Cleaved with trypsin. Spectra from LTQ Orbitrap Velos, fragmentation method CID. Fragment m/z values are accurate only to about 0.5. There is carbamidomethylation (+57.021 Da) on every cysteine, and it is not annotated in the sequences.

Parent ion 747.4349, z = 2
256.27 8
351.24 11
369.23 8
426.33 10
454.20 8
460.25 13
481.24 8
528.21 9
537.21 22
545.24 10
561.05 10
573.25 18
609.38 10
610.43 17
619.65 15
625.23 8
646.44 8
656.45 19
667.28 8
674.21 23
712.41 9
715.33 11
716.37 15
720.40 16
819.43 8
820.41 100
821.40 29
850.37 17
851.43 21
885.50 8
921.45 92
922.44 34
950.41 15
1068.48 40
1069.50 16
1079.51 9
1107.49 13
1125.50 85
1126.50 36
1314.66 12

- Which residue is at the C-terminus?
  Arginine (R).

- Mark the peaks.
  537.21: y4
820.41: y7
921.45: y8
1068.48: y9
1125.50: y10
619.65: y11++
256.27: b3
369.23: b4
426.33: b5
573.25: b6
674.21: b7
715.33: y6-H2O
716.37: y6-NH3
1107.49: y10-H2O
667.28: y12-H2O++
545.24: a6
646.44: a7
351.24: y3 or b4-H2O
821.40: y7 M+1
922.44: y8 M+1
1069.50: y9 M+1
1126.50: y10 M+1

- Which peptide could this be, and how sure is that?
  {"AAILGFTSPVWAVR(+6.02)": 0.99}

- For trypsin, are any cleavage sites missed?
  No site was missed.

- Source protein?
  tRNA (32-2'-O)-methyltransferase regulator THADA (THADA, Q6YHU6), residues 1237 to 1250.

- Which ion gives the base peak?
  m/z: 820.41 | Ion: y7 | Description: the last 7 residues (SPVWAVR), charge 1+

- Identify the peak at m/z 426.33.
  m/z 426.33 is due to b5, that is, the first 5 residues (AAILG), charge 1+.